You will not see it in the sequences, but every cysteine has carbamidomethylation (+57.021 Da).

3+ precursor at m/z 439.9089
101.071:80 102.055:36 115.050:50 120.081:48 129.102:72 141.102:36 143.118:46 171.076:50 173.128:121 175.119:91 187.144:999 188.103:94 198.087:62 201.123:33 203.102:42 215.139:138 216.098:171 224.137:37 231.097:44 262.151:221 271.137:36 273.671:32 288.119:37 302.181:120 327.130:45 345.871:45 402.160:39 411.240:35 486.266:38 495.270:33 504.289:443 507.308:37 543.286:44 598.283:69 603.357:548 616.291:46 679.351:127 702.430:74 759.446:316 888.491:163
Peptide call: TLNTEGVVK[+114.0429]SR [very high]
Modified residues: a diglycine remnant of ubiquitin on K9
Monoisotopic mass: 1316.7048 Da
Explained intensity: 81%
Protein's organism: Mus musculus
Neutral mass: 1316.705 Da
Matched peaks:
102.055 → imm. E
175.119 → y1+
187.144 → a2+
188.103 → int. NT-CO
198.087 → int. NT-H2O
203.102 → int. TE-CO
215.139 → b2+
216.098 → int. NT
231.097 → int. TE
262.151 → y2+
288.119 → int. TEG
302.181 → y4++
402.160 → int. NTEG
486.266 → y8-H2O++
495.270 → y8++
504.289 → y3+
543.286 → y9-H2O++
598.283 → b6-H2O+
603.357 → y4+
616.291 → b6+
702.430 → y5+
759.446 → y6+
888.491 → y7+

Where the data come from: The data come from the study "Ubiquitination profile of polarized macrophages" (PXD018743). Derived from Mus musculus. The study profiles protein ubiquitination in mouse macrophages polarized by different stimuli. Macrophages treated with PBS (control), LPS (pro-inflammatory) or IL-4 (alternative stimulation) were subjected to ubiquitin-remnant (K-ε-GG) peptide enrichment and label-free LC-MS/MS, one run per condition. Sample conditions: material: macrophages; treatment: vehicle (PBS); extract: K-ε-GG ubiquitin remnant peptide enrichment. For digestion, trypsin was used. The spectra come from Q Exactive, and fragmentation was by HCD.